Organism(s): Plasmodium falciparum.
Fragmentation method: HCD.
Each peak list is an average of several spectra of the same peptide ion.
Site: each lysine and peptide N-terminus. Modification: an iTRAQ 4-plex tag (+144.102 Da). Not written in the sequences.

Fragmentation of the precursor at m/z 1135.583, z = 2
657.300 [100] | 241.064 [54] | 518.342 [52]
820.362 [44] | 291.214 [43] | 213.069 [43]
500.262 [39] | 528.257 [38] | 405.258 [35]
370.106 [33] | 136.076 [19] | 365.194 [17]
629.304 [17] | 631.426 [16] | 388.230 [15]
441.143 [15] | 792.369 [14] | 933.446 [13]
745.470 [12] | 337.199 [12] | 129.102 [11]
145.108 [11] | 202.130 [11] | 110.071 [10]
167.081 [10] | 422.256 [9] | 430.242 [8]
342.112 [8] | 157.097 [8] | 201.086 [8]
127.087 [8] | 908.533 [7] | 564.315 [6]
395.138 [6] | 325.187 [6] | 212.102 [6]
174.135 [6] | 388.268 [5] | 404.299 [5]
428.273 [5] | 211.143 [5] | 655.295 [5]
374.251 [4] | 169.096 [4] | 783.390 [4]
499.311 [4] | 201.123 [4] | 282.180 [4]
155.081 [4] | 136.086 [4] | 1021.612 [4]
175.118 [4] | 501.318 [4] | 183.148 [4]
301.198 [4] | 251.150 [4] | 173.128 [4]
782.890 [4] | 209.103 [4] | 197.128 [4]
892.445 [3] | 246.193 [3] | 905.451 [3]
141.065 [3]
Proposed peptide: GYYEYISNDLYNILNK
ID confidence: high, 99%
Calculated monoisotopic mass: 2269.1510 Da; Intensity explained: 61%; Bond coverage: 13 of 15
Fragment matches: 657.300 = b4; 518.342 = y3; 820.362 = b5; 291.214 = y1; 500.262 = a3; 528.257 = b3; 405.258 = y2; 136.076 = imm Y; 365.194 = b2; 629.304 = a4; 631.426 = y4; 388.230 = y2-NH3; 792.369 = a5; 933.446 = b6; 745.470 = y5; 337.199 = a2; 145.108 = tag ion; 202.130 = b1; 908.533 = y6; 174.135 = a1; 201.123 = IS internal; 1021.612 = y7; 501.318 = y3-NH3; 173.128 = IS-CO internal; 905.451 = a6